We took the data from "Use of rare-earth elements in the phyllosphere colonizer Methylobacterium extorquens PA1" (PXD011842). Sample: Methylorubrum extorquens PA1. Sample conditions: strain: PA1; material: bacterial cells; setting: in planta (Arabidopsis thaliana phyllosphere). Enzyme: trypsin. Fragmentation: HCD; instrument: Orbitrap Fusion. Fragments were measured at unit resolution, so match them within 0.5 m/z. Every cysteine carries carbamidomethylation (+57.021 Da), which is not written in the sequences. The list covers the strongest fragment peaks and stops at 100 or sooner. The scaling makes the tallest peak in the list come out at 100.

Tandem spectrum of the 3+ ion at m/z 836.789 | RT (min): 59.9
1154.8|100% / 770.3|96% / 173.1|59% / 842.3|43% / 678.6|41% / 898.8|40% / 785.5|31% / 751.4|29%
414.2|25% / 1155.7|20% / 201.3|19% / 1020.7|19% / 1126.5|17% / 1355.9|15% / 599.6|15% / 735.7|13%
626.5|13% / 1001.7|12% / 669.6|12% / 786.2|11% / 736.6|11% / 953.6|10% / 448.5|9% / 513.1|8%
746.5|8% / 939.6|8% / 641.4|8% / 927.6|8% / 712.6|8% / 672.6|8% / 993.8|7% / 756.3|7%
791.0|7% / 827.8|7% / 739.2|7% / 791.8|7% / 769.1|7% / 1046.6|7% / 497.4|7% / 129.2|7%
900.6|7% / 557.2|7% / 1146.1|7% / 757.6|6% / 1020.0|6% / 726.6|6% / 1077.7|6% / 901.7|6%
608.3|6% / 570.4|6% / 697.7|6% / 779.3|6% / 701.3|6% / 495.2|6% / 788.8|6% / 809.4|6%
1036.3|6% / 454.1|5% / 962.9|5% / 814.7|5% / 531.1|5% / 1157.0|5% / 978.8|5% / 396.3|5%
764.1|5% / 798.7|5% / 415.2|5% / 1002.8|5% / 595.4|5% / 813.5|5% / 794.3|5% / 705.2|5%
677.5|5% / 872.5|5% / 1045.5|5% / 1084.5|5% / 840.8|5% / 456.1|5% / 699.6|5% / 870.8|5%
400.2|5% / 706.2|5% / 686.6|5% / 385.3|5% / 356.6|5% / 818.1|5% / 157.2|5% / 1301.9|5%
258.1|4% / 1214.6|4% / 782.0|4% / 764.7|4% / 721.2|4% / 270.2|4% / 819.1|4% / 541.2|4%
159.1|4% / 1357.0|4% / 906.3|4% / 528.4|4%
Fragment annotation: y_7 = 712.6, y_9 +TS = 900.6, y_10 +T = 1001.7, y_13 +PEK = 1355.9, y_13++ = 678.6, y_14++ +D = 735.7, y_15++ +V = 785.5, y_16++ +I = 842.3, y_17++ +L = 898.8, y_20++ +DDQ = 1077.7, y_21++ +P = 1126.5, y_21+++ = 751.4, y_22++ +G = 1154.8, y_22+++ = 770.3, b_2 +SI = 201.3, b_9 = 939.6, y_1-H2O = 129.2, y_13-H2O++ = 669.6, y_18-H2O++ = 953.6, b_8-NH3 = 809.4, a_2 = 173.1, y_6 or y_17+++ = 599.6, y_10 isotope = 1002.8, y_13 isotope = 1357.0
Shortlist:
- SIGPDDQLIVDPEKTTSLGKPIGK | 0.99
Elemental formula: C110H186N28O38 | Share of listed intensity explained: 55% | Bonds covered: 11 of 23 | Specificity: one end was not made by the enzyme | Residues the ladder does not order: S1-I2, D5-Q7, P12-K14, T16-S17, L18-K24